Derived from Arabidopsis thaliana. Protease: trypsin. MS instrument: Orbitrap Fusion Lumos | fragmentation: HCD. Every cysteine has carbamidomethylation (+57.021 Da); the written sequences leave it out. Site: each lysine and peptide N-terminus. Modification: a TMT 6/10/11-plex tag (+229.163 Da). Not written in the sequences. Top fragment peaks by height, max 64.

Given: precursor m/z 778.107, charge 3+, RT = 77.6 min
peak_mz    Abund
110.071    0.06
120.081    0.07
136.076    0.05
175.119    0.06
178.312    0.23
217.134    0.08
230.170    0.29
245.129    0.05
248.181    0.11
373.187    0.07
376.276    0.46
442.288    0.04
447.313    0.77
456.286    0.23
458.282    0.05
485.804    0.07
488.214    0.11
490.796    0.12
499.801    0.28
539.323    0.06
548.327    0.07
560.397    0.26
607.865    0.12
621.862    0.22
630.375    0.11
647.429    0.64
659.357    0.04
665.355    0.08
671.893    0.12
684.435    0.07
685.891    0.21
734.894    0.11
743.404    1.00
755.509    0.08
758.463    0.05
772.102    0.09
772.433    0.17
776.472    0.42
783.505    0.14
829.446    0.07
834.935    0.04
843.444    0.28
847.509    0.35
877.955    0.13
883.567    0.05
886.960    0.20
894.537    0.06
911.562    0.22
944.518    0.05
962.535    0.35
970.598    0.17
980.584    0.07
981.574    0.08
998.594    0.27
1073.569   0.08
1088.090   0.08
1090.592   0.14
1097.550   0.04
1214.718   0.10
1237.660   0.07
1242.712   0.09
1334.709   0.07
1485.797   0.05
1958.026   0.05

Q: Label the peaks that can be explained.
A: 376.276 y1+ +K, 447.313 y2+ +A, 560.397 y3+ +I, 647.429 y4+ +S, 776.472 y5+ +E, 847.509 y6+ +A, 962.535 y7+ +D, 1090.592 y8+ +Q, 1237.660 y9+ +F, 1334.709 y10+ +P, 684.435 b4+, 783.505 b5+ +V, 911.562 b6+ +Q, 456.286 b6++, 998.594 b7+ +S, 499.801 b7++, 548.327 b8++ +P, 1242.712 b9+ +F, 621.862 b9++, 685.891 b10++ +Q, 1485.797 b11+ +D, 743.404 b11++, 843.444 b13++ +AE, 886.960 b14++ +S, 758.463 y5-H2O+, 944.518 y7-H2O+, 1073.569 y8-NH3+, 894.537 b6-NH3+, 980.584 b7-H2O+, 981.574 b7-NH3+, 490.796 b7-H2O++, 539.323 b8-H2O++, 734.894 b11-NH3++, 834.935 b13-NH3++, 877.955 b14-H2O++, 755.509 a5+, 883.567 a6+, 970.598 a7+, 1214.718 a9+, 772.102 precursor-H2O+++, 772.433 precursor-NH3+++, 217.134 internal-PF-CO, 245.129 internal-PF, 373.187 internal-PFQ, 488.214 internal-PFQD, 120.081 F immonium, 230.170 cleaved tag

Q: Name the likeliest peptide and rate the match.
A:
* RLNAVQSPFQDAESIAK: 0.99

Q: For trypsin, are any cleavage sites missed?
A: 1, on the C-terminal side of R1.

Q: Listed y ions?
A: y1, y2, y3, y4, y5, y6, y7, y8, y9 and y10.